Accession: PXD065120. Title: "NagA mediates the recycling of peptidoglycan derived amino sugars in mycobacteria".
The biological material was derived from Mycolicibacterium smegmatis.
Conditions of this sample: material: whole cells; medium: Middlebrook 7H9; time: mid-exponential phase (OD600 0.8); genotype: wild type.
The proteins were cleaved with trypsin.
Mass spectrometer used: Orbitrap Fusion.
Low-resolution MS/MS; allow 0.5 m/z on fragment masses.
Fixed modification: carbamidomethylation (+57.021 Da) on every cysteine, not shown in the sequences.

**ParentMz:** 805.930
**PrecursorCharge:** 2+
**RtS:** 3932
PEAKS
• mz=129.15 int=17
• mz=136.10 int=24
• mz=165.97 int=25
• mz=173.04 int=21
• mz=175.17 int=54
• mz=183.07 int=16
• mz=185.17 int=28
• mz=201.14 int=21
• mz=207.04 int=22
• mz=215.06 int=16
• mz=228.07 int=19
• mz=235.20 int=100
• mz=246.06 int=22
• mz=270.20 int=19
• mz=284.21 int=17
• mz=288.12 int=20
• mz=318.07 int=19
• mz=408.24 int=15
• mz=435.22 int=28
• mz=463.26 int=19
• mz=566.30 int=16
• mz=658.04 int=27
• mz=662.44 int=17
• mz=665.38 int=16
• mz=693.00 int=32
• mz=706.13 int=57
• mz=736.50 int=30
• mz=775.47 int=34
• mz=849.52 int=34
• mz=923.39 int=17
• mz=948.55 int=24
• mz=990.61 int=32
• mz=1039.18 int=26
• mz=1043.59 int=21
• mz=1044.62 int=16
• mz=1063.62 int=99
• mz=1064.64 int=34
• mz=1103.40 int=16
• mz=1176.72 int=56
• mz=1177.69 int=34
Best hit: AEPHIDVIAVEVYR
Match probability: 99%
Modified residues: none | Molecular formula: C73H115N19O22 | Theoretical neutral mass: 1609.8464 Da | Share of listed intensity explained: 50% | Bond coverage: 9 of 13 | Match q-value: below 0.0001 | Observed mass: 1609.845 Da | Residues the ladder does not order: A1-E2, P3-H4, E11-Y13
Interpreted peaks:
175.17 y1
566.30 y4
665.38 y5
736.50 y6
849.52 y7
948.55 y8
1063.62 y9
1176.72 y10
706.13 y12++
201.14 b2
435.22 b4
183.07 b2-H2O
173.04 a2
270.20 a3
136.10 Y immonium
1064.64 y9 M+1
1177.69 y10 M+1